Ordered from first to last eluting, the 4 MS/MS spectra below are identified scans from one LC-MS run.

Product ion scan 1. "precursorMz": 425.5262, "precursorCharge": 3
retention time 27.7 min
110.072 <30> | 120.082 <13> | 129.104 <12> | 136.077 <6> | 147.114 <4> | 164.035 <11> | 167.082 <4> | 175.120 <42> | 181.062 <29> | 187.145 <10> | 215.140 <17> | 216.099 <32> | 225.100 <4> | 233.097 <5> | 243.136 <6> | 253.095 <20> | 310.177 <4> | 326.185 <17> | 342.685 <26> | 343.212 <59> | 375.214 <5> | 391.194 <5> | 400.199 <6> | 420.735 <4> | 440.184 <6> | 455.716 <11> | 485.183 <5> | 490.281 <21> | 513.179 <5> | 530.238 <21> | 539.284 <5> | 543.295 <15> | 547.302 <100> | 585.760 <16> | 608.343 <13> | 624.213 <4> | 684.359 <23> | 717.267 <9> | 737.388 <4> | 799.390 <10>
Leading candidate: SQMEDHGFPAR 99%
Fragment assignments: 175.120 = y_1, 343.212 = y_3, 490.281 = y_4, 547.302 = y_5, 684.359 = y_6, 342.685 = y_6^2, 799.390 = y_7, 400.199 = y_7^2, 530.238 = y_9^2, 216.099 = b_2, 326.185 = y_3-NH3, 391.194 = y_7-H2O^2, 455.716 = y_8-H2O^2, 585.760 = y_10-NH3^2, 225.100 = int DH-CO, 253.095 = int DH, 513.179 = int MEDH, 110.072 = imm H, 120.082 = imm F

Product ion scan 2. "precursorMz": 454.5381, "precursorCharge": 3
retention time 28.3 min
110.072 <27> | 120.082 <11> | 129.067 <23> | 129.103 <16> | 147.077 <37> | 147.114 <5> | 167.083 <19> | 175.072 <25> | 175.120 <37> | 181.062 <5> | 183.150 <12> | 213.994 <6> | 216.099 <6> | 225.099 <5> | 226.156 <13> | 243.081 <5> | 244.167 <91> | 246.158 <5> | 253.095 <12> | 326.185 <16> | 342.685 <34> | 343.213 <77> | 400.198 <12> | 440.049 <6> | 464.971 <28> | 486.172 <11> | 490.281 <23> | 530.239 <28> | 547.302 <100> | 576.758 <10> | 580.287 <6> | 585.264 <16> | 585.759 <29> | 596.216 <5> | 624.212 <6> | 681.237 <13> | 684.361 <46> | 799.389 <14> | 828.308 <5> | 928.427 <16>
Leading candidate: SSQMEDHGFPAR 99%
Fragment assignments: 175.120 = y_1, 246.158 = y_2, 343.213 = y_3, 490.281 = y_4, 547.302 = y_5, 684.361 = y_6, 342.685 = y_6^2, 799.389 = y_7, 400.198 = y_7^2, 928.427 = y_8, 530.239 = y_9^2, 175.072 = b_2, 326.185 = y_3-NH3, 585.264 = y_10-H2O^2, 585.759 = y_10-NH3^2, 147.077 = a_2, 216.099 = int SQ, 225.099 = int DH-CO, 253.095 = int DH, 110.072 = imm H, 120.082 = imm F

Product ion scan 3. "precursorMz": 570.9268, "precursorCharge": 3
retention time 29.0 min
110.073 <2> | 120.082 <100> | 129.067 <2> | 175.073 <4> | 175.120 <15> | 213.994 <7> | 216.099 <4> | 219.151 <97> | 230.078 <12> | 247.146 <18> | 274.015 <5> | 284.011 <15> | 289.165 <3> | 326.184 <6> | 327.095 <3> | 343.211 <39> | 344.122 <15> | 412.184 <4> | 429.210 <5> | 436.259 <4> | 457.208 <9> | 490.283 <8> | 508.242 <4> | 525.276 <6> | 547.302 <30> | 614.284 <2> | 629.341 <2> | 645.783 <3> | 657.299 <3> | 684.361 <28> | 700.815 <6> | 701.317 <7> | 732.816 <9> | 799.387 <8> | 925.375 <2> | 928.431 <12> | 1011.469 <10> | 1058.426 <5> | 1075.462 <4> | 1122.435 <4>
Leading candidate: FVSSSQM[Oxidation]EDHGFPAR 99%
Fragment assignments: 175.120 = y_1, 343.211 = y_3, 490.283 = y_4, 547.302 = y_5, 684.361 = y_6, 799.387 = y_7, 928.431 = y_8, 1075.462 = y_9, 645.783 = y_11^2, 732.816 = y_13^2, 247.146 = b_2, 508.242 = b_5, 326.184 = y_3-NH3, 1011.469 = y_9-CH4SO, 700.815 = y_13-CH4SO^2, 219.151 = a_2, 175.073 = int SS, 216.099 = int SQ, 110.073 = imm H, 120.082 = imm F, 701.317 = y_13-CH4SO^2 M+1

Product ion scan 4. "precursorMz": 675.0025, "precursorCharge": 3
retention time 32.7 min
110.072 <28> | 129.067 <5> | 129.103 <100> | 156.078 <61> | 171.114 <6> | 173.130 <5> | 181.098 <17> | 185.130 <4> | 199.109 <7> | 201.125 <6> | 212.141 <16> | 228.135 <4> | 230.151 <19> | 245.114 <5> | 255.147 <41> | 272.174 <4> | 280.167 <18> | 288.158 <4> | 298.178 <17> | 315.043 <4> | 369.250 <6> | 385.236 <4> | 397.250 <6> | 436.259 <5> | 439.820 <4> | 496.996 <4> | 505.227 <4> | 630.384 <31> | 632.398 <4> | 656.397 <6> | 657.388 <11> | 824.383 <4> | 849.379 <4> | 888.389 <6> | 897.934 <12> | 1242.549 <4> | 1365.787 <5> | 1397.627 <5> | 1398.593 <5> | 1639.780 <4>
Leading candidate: TKPTVVGVDTHM[Oxidation]ELDEVH 90%
Fragment assignments: 156.078 = y_1, 255.147 = y_2, 888.389 = y_7, 1397.627 = y_12, 230.151 = b_2, 1639.780 = b_15, 824.383 = y_7-CH4SO, 212.141 = b_2-H2O, 280.167 = int PTV-H2O, 298.178 = int PTV, 397.250 = int PTVV, 110.072 = imm H

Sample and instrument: The analysed material came from Homo sapiens. Spectra were acquired by HCD fragmentation.